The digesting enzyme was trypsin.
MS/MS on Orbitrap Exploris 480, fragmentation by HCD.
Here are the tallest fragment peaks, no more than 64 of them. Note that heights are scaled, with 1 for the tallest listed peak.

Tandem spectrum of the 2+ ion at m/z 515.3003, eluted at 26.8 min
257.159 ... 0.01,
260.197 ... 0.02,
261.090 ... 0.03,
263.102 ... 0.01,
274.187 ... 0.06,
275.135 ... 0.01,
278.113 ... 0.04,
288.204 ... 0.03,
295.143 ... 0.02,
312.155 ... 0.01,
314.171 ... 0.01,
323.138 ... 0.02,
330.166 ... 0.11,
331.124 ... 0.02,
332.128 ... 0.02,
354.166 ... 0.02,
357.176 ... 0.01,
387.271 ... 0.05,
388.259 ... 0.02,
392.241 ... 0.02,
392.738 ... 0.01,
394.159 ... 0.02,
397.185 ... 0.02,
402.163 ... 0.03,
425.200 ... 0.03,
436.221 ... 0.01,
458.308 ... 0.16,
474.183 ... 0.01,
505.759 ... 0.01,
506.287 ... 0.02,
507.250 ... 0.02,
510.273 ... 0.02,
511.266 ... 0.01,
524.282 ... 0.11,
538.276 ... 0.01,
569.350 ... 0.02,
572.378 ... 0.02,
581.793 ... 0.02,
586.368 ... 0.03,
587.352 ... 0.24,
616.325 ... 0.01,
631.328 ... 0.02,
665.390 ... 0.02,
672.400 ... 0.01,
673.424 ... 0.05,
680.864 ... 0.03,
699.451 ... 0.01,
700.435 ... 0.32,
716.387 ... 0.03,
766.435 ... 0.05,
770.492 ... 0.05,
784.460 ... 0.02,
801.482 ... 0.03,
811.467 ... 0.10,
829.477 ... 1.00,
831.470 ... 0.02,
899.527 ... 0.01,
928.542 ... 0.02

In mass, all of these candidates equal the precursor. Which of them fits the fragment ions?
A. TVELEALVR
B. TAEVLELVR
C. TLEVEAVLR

TVELEALVR, labeled A. Matched b and y ions stand at 8 for A, 3 for B and 5 for C.

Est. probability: 0.99
Fragment assignments: {"257.159": "y2-NH3", "274.187": "y2", "312.155": "b3-H2O", "314.171": "internal LEA", "330.166": "b3", "387.271": "y3", "458.308": "y4", "587.352": "y5", "700.435": "y6", "811.467": "y7-H2O", "829.477": "y7", "928.542": "y8"}